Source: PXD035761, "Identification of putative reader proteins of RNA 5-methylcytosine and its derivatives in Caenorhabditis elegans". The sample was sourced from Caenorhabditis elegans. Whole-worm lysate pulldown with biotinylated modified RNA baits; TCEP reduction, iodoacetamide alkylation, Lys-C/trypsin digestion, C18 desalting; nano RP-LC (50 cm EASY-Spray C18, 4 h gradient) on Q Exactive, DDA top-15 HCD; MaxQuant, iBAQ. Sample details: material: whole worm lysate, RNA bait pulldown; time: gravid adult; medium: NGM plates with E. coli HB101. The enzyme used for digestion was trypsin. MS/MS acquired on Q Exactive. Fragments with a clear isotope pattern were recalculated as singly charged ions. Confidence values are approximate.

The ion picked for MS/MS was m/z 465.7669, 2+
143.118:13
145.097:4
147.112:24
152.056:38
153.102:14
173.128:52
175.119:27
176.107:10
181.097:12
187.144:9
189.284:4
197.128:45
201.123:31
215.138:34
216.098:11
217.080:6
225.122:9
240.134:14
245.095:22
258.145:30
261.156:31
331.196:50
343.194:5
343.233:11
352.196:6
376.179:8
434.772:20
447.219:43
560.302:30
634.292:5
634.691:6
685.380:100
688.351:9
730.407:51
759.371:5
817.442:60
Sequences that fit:
#1 ISGLIADNK (99%)
Formula: C40H71N11O14
Calculated mass: 929.5182 Da
Precursor error: +1.1 ppm
Bonds covered: 8 of 8
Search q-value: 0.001
Protein match: Structural maintenance of chromosomes protein 3 (smc-3, B2FDA8)
Order not shown by the fragments: none
Marked peaks:
147.112 y1
173.128 a2
201.123 b2
240.134 b3-H2O
258.145 b3
261.156 y2
376.179 y3
447.219 y4
560.302 y5
730.407 y7
817.442 y8